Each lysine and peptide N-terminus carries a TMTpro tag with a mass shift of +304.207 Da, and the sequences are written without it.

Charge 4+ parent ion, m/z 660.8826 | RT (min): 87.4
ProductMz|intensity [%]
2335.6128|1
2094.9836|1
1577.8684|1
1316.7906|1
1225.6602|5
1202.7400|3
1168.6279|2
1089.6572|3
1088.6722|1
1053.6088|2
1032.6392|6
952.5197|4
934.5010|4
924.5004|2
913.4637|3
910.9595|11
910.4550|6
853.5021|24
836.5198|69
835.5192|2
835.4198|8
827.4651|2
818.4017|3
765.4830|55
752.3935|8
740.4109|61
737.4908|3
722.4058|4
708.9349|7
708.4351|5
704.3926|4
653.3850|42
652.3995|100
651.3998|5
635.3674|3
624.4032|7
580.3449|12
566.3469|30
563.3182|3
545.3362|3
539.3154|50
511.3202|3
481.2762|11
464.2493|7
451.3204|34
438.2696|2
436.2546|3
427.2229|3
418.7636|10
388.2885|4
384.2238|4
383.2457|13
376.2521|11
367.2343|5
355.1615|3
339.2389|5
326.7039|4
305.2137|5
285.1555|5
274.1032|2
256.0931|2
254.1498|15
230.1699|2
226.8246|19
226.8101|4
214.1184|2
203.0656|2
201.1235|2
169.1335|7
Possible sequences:
- AYILAPVGLNVGDTVISSDK: 0.50
- AYIIAPVGLNVGDTVLSSDK: 0.50
Measured neutral mass: 2639.501 Da
What each peak is, taking the likeliest candidate: 201.1235: int TV, 203.0656: int SD, 214.1184: int NV, 254.1498: int PVG, 256.0931: int GDT-H2O, 274.1032: int GDT, 285.1555: int GLN, 305.2137: intact tag, 367.2343: int PVGL, 376.2521: b(1), 384.2238: int VGLN, 451.3204: y(1), 481.2762: int PVGLN, 511.3202: a(2), 539.3154: b(2), 566.3469: y(2), 580.3449: int PVGLNV, 624.4032: a(3), 635.3674: y(3)-H2O, 652.3995: b(3), 653.3850: y(3), 722.4058: y(4)-H2O, 737.4908: a(4), 740.4109: y(4), 765.4830: b(4), 836.5198: b(5), 853.5021: y(5), 1032.6392: b(7), 1053.6088: y(7), 1089.6572: b(8), 1168.6279: y(8), 1202.7400: b(9), 1225.6602: y(9), 1316.7906: b(10)

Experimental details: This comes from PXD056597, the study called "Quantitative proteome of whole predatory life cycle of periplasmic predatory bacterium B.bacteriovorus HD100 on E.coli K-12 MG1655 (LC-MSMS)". Source organism: Bdellovibrio bacteriovorus HD100. Recorded for this sample: strain: HD100 and K-12 MG1655; material: cell pellet; genotype: wild type; medium: Ca/HEPES buffer. Digestion enzyme: trypsin. Acquired on Orbitrap Fusion Lumos.